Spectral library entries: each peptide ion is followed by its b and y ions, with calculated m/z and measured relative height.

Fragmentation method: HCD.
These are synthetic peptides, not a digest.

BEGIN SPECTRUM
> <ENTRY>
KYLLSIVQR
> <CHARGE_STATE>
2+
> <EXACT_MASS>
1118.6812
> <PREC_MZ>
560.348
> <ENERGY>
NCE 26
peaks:
175.119 [59] y(1),
292.166 [226] b(2),
303.178 [42] y(2),
402.246 [99] y(3),
405.250 [163] b(3),
496.300 [30] y(8)++,
515.330 [109] y(4),
518.334 [194] b(4),
602.362 [632] y(5),
605.366 [49] b(5),
715.446 [601] y(6),
718.450 [44] b(6),
817.518 [29] b(7),
828.530 [1000] y(7),
945.577 [37] b(8),
991.594 [993] y(8)
END SPECTRUM

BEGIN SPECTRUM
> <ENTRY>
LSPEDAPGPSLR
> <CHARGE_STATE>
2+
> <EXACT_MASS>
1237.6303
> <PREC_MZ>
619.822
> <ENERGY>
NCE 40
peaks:
175.119 [338] y(1),
201.123 [103] b(2),
288.203 [28] y(2),
298.176 [26] b(3),
313.685 [37] y(6)++,
472.288 [60] y(4),
519.764 [71] y(10)++,
529.309 [106] y(5),
626.362 [1000] y(6),
697.399 [495] y(7),
812.426 [368] y(8),
941.469 [255] y(9),
951.442 [26] b(10),
1038.521 [109] y(10)
END SPECTRUM

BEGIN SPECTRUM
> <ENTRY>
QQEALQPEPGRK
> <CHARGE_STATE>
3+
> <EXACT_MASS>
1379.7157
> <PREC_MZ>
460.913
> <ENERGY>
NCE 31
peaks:
147.113 [277] y(1),
229.148 [76] y(4)++,
257.124 [53] b(2),
342.195 [324] y(6)++,
386.167 [64] b(3),
457.204 [215] b(4),
457.288 [963] y(4),
498.285 [67] y(9)++,
562.807 [55] y(10)++,
570.288 [187] b(5),
683.383 [1000] y(6),
698.347 [96] b(6)
END SPECTRUM

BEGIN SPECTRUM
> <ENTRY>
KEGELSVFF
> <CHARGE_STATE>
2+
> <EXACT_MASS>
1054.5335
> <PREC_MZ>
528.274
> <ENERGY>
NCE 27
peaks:
166.086 [615] y(1),
258.145 [8] b(2),
313.155 [536] y(2),
322.666 [9] b(6)++,
372.200 [10] b(7)++,
412.223 [7] y(3),
444.209 [22] b(4),
445.735 [10] b(8)++,
499.255 [8] y(4),
557.293 [64] b(5),
644.325 [122] b(6),
743.393 [1000] b(7),
890.462 [598] b(8)
END SPECTRUM

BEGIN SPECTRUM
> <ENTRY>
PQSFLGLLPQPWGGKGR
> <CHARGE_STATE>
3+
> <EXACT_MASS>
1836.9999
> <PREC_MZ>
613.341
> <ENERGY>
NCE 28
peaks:
175.119 [12] y(1),
226.119 [611] b(2),
232.140 [9] y(2),
313.151 [75] b(3),
330.682 [10] y(6)++,
379.209 [386] y(7)++,
417.257 [24] y(4),
443.238 [7] y(8)++,
460.219 [53] b(4),
474.278 [119] y(5),
491.764 [570] y(9)++,
548.307 [99] y(10)++,
573.303 [63] b(5),
630.325 [166] b(6),
633.359 [110] y(12)++,
660.358 [84] y(6),
689.901 [49] y(13)++,
743.409 [329] b(7),
757.410 [1000] y(7),
763.436 [38] y(14)++,
806.952 [212] y(15)++,
856.493 [296] b(8),
870.981 [49] y(16)++,
885.469 [64] y(8),
982.522 [557] y(9),
1081.604 [36] b(10),
1095.606 [37] y(10)
END SPECTRUM

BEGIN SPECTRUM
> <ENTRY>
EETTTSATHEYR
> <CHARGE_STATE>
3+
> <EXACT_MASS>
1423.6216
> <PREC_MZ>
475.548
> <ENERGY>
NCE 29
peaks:
175.119 [35] y(1),
259.092 [90] b(2),
302.646 [53] y(4)++,
338.182 [110] y(2),
353.169 [91] y(5)++,
388.688 [158] y(6)++,
432.204 [551] y(7)++,
467.225 [122] y(3),
482.728 [1000] y(8)++,
533.252 [565] y(9)++,
583.775 [545] y(10)++,
604.284 [136] y(4),
648.297 [29] y(11)++,
705.331 [126] y(5),
776.369 [78] y(6),
863.401 [98] y(7),
964.448 [76] y(8)
END SPECTRUM

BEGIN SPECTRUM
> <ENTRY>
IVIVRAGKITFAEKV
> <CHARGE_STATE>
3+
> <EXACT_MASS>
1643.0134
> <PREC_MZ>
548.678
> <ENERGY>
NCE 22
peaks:
118.086 [112] y(1),
213.160 [277] b(2),
246.181 [36] y(2),
326.244 [26] b(3),
404.234 [30] y(7)++,
419.287 [19] b(8)++,
446.261 [26] y(4),
475.829 [82] b(9)++,
526.353 [21] b(10)++,
593.329 [55] y(5),
610.362 [26] y(11)++,
659.896 [107] y(12)++,
694.377 [95] y(6),
699.927 [100] b(13)++,
709.472 [16] b(7),
716.438 [1000] y(13)++,
763.974 [107] b(14)++,
765.972 [169] y(14)++,
807.461 [44] y(7),
837.567 [38] b(8)
END SPECTRUM

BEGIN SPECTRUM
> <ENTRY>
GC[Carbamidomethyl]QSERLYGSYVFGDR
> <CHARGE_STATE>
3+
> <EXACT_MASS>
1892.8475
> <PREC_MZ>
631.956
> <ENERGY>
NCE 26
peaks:
175.119 [65] y(1),
218.059 [207] b(2),
297.156 [33] y(5)++,
347.167 [133] y(3),
359.650 [24] b(6)++,
494.236 [544] y(4),
497.724 [76] b(8)++,
593.304 [401] y(5),
666.838 [74] y(11)++,
718.294 [38] b(6),
731.360 [121] y(12)++,
756.367 [146] y(6),
774.876 [557] y(13)++,
831.378 [184] b(7),
838.905 [1000] y(14)++,
843.400 [124] y(7),
900.421 [353] y(8),
994.441 [79] b(8),
1051.463 [95] b(9),
1063.484 [84] y(9),
1138.495 [93] b(10),
1301.558 [32] b(11)
END SPECTRUM

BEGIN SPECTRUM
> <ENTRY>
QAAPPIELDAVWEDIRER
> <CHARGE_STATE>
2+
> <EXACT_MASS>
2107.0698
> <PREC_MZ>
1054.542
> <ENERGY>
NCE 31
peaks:
175.119 [150] y(1),
200.103 [95] b(2),
271.140 [150] b(3),
573.347 [332] y(4),
587.304 [184] y(9)++,
688.374 [65] y(5),
701.360 [89] y(11)++,
870.949 [67] y(14)++,
919.476 [1000] y(15)++,
954.994 [287] y(16)++,
1173.601 [264] y(9),
1288.628 [46] y(10),
1401.712 [52] y(11),
1535.738 [49] b(14),
1740.891 [51] y(14),
1837.944 [48] y(15)
END SPECTRUM